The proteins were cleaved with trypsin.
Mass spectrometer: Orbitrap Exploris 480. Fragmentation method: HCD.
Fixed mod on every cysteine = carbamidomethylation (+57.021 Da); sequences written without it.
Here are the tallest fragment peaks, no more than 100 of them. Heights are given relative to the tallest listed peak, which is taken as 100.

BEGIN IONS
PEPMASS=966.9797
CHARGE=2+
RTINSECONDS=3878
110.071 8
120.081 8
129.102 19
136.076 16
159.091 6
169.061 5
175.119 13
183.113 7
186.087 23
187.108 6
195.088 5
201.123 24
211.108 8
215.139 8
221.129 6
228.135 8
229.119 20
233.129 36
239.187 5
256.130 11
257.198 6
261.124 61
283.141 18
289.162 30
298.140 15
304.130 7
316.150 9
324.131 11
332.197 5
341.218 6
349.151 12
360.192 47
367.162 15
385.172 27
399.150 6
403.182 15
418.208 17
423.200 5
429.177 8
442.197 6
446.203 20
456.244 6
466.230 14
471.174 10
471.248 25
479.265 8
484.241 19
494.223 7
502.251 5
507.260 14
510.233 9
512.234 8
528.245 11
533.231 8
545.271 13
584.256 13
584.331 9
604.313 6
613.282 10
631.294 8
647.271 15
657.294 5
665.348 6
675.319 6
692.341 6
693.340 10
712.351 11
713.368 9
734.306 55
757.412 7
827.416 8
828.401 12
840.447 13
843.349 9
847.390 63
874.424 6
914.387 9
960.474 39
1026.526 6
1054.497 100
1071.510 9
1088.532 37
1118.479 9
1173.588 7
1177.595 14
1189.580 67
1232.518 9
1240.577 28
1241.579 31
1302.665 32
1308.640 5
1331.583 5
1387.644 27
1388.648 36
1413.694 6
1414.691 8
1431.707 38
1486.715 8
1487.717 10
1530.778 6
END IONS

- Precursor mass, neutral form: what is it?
  Applying (m/z − 1.00728) × 2 yields 1931.945 Da.

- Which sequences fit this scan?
  EVSSVELTQILSNEDNR (98%)

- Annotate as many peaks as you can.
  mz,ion
175.119,y1
201.123,a2
211.108,b2-H2O
229.119,b2
289.162,y2
298.140,b3-H2O
316.150,b3
385.172,b4-H2O
403.182,b4
484.241,b5-H2O
502.251,b5
533.231,y4
613.282,b6-H2O
631.294,b6
647.271,y5
734.306,y6
827.416,b8-H2O
847.390,y7
960.474,y8
1071.510,y9-NH3
1088.532,y9
1189.580,y10
1302.665,y11
1413.694,y12-H2O
1414.691,y12-NH3
1431.707,y12
1530.778,y13